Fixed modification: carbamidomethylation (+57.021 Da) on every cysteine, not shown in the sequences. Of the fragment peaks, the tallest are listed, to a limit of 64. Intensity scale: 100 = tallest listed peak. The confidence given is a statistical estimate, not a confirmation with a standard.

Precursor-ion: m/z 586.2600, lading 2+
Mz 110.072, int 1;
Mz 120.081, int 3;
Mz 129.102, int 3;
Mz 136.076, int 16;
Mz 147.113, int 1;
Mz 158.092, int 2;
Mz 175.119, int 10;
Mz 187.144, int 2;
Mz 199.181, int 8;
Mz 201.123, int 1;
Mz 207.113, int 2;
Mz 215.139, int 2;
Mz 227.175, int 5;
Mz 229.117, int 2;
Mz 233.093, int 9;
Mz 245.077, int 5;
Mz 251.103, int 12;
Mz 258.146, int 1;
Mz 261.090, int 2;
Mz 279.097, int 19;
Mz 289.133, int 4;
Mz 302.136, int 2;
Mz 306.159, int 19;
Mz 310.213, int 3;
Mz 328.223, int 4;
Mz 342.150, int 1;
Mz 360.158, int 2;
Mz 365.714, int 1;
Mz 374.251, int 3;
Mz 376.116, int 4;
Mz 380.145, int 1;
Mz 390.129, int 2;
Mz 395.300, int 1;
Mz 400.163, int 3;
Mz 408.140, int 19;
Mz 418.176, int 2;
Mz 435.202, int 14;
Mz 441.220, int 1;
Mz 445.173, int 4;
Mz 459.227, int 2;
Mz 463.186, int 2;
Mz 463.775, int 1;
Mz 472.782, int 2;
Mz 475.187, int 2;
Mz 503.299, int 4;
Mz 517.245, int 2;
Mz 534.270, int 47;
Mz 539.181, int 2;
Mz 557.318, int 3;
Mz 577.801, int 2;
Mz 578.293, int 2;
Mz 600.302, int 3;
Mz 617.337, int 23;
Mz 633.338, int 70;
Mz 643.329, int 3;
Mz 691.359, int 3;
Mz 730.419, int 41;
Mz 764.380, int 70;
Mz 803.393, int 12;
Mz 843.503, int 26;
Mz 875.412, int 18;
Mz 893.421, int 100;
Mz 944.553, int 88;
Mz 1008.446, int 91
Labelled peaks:
- y1 +R, 175.119
- y2 +M, 306.159
- y3 +E, 435.202
- y4 +V, 534.270
- y5 +V, 633.338
- y6 +M, 764.380
- y7 +E, 893.421
- y8 +D, 1008.446
- b2 +YD, 279.097
- b3 +E, 408.140
- b4 +M, 539.181
- y1-NH3, 158.092
- y2-NH3, 289.133
- y3-NH3, 418.176
- y4-NH3, 517.245
- y7-H2O, 875.412
- b2-H2O, 261.090
- b3-H2O, 390.129
- a2, 251.103
- a3, 380.145
- int(VE-CO), 201.123
- int(VE), 229.117
- int(DE), 245.077
- int(EMV-H2O), 342.150
- int(EMV), 360.158
- int(DEM), 376.116
- int(EMVV), 459.227
- int(DEMV), 475.187
- Y immonium, 136.076
Candidate: YDEMVVEMR
Match probability: 0.99
Mass error: +0.4 ppm
Share of listed intensity explained: 66%
Protein: 14-3-3 domain-containing protein (PPAR00522_LOCUS3004, A0A7S0YEX3)
Residues: 23-31
Measured neutral mass: 1170.505 Da
Order not shown by the fragments: none
Likely also present: LLTLLNEAKR (2+), giving b2 227.175, b3 328.223, y3 374.251, y5 617.337, y6 730.419, y7 843.503, y8 944.553

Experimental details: The analysed material came from Polytomella sp. SAG 198.80. The sample: strain: SAG 198.80; material: cells; medium: HBP medium with butyrate (1 gC/L); time: exponential growth phase. Protease used: trypsin. Instrument used: Q Exactive HF.